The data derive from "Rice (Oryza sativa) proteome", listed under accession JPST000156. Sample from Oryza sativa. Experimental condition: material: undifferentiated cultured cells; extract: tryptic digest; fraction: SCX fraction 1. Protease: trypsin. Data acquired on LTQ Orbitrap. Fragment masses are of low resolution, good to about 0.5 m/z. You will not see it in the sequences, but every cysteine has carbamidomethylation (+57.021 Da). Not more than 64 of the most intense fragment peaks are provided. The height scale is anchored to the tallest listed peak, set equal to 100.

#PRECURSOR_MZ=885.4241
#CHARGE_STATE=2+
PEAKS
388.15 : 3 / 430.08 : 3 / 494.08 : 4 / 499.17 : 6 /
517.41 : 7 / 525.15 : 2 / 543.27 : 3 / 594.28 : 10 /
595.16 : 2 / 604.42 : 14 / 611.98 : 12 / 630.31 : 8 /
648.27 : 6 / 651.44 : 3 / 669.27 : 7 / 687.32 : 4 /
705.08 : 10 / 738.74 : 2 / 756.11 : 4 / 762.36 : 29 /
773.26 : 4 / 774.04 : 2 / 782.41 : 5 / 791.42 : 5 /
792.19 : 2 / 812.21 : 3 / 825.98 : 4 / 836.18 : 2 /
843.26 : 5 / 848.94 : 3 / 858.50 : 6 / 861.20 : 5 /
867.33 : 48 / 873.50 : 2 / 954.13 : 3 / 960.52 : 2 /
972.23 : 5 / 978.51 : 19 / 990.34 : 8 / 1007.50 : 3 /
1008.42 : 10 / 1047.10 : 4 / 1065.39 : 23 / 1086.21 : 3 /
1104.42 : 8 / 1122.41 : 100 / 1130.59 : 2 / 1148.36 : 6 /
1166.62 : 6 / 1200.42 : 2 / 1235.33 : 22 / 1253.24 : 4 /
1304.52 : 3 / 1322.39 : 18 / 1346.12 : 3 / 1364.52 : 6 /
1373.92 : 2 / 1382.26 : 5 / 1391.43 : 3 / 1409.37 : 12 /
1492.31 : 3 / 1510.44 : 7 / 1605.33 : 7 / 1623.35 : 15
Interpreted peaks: y3+ 388.15, y5+ 604.42, y7+ 762.36, y9+ 978.51, y11+ 1122.41, y13+ 1322.39, y14+ 1409.37, y16++ 791.42, b7+ 648.27, b11+ 1008.42, b16+ 1510.44, b17+ 1623.35, y4-H2O+ 499.17, y11-H2O+ 1104.42, y13-H2O+ 1304.52, y14-H2O+ 1391.43, b5-H2O+ 430.08, b7-H2O+ 630.31, b10-H2O+ 861.20, b11-H2O+ 990.34, b13-H2O+ 1148.36, b15-H2O+ 1364.52, y6+ or b8+ 705.08, y10+ or b12+ 1065.39, y12+ or b14-H2O+ 1235.33
Best hit: TSTASSIGSSEGTSEQIK - high
Monoisotopic mass: 1768.8327 Da; Error: +0.6 ppm; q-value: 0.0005; Observed mass: 1768.834 Da; Stretches of unproven order: T1-S2, T3-A4, S6-I7, G8-S9, S10-E11, G12-T13, S14-E15